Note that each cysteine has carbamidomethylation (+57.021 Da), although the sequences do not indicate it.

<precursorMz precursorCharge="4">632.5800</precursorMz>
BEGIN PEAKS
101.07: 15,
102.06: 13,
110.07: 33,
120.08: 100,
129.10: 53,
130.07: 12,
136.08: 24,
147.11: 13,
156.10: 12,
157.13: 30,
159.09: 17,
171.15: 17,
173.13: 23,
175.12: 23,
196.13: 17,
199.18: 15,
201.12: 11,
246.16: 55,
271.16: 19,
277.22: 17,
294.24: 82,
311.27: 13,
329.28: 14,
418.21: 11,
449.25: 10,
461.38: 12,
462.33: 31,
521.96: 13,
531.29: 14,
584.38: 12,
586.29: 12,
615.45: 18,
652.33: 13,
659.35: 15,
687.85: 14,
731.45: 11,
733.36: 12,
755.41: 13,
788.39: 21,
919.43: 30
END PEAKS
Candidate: RRIDEINKELNQVMEQLGDAR [confident, 99%]
Modified residues: none; Elemental formula: C104H179N35O36S; Theoretical neutral mass: 2526.2973 Da; Precursor error: -2.5 ppm; Bonds covered: 10 of 20; Species: Homo sapiens; Order not shown by the fragments: R1-D4, E5-N7, K8-Q12, G18-D19
Fragment matches:
* 175.12 = y(1)
* 246.16 = y(2)
* 418.21 = y(4)
* 531.29 = y(5)
* 659.35 = y(6)
* 788.39 = y(7)
* 919.43 = y(8)
* 271.16 = b(4)(2+)
* 449.25 = b(7)(2+)
* 755.41 = b(12)(2+)
* 101.07 = imm. Q
* 102.06 = imm. E

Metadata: Sample origin: Homo sapiens. The sample: material: peripheral blood mononuclear cells; treatment: inflammatory stimulation; extract: nuclear proteins; method: Q Exactive LC-MS/MS. Peptides were produced with trypsin as the protease. MS/MS fragmentation: HCD.